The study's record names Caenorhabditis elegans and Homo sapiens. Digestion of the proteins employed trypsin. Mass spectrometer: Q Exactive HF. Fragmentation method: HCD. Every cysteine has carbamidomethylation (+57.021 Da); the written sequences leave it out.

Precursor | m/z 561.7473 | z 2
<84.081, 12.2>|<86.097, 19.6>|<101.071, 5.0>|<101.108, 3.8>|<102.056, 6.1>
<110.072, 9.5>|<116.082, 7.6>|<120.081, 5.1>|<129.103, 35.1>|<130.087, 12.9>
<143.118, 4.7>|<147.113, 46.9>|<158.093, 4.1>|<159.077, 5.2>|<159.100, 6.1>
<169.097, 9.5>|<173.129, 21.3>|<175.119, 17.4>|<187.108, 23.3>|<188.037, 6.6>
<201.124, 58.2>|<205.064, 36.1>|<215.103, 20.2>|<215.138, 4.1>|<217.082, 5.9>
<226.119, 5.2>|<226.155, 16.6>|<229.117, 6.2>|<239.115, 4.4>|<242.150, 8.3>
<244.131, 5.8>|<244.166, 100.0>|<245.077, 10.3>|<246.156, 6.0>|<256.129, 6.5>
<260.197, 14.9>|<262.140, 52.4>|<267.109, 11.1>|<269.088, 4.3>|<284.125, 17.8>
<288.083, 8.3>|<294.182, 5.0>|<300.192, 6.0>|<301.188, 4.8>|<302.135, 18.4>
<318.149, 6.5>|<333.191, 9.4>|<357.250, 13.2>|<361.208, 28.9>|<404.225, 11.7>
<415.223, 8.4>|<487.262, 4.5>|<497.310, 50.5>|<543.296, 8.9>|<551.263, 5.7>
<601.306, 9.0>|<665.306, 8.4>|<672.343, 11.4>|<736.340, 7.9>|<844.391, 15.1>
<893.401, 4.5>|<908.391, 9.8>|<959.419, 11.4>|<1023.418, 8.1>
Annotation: 158.093 y1-NH3, 175.119 y1, 187.108 a2, 215.103 b2, 244.131 a3, 246.156 y2, 333.191 y3, 404.225 y4, 487.262 y5-CH4SO, 551.263 y5, 601.306 y6-CH4SO, 665.306 y6, 672.343 y7-CH4SO, 736.340 y7, 844.391 y9-CH4SO, 908.391 y9, 959.419 y10-CH4SO, 1023.418 y10
ID: VDGDANM(ox)ASAR
P(correct): 90%
Mods: oxidation on M7; Chemical formula: C42H71N15O19S; Precursor mass error: +2.6 ppm; Explained intensity: 20%; Backbone bonds with an ion: 9 of 10; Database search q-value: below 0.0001; Source protein: Prostaglandin E synthase 2 (pges-2, Q21925); Location: 178-188; Neutral mass: 1121.480 Da